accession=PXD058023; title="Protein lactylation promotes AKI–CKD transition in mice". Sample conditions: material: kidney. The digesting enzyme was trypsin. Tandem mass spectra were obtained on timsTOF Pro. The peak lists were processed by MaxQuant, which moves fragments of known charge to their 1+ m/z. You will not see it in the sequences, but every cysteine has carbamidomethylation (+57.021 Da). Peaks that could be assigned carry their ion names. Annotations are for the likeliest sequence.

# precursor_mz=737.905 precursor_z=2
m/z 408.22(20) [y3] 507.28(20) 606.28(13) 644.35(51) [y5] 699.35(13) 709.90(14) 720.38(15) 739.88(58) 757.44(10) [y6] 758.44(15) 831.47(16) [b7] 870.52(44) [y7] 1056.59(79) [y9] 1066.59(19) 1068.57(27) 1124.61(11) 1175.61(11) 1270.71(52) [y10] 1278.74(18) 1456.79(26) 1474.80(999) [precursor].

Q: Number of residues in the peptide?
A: A total of 12 residues.

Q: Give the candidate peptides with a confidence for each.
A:
#1 GFK[hydroxyisobutyryl]GELIHVFNK, probability 0.85